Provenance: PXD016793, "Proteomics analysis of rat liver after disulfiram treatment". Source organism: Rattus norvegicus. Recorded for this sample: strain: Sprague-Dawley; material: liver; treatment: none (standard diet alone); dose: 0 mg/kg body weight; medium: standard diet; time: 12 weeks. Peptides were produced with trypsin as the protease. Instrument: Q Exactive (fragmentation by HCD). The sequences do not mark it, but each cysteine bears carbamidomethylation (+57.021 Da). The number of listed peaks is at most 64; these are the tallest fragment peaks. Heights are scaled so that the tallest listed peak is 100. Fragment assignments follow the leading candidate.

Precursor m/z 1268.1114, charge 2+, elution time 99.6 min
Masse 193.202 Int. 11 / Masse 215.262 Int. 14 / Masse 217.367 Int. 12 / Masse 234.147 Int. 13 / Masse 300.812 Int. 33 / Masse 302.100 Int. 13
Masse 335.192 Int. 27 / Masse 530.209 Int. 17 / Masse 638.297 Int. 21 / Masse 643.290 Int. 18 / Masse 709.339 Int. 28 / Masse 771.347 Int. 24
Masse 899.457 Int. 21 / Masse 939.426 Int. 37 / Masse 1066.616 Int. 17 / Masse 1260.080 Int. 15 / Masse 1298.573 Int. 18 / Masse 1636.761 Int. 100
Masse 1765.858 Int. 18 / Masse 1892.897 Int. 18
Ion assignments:
| m/z | ion |
|---|---|
| 234.15 | y2 |
| 302.10 | internal GDE |
| 335.19 | y3 |
| 530.21 | b5 |
| 638.30 | y6 |
| 643.29 | b6 |
| 709.34 | y7 |
| 771.35 | b8 |
| 899.46 | b9 |
| 939.43 | y9 |
| 1298.57 | y12 |
| 1636.76 | y15 |
| 1892.90 | y18 |
Candidate sequences: {"EVGDELGAKPQLEMVTEATSDTSK": "90%"}
Molecular formula: C105H175N27O43S; Backbone bonds with an ion: 10 of 23; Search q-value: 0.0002; Stretches of unproven order: E1-E5, G7-A8, P10-L12, E13-V15, T16-E17, T19-D21, S23-K24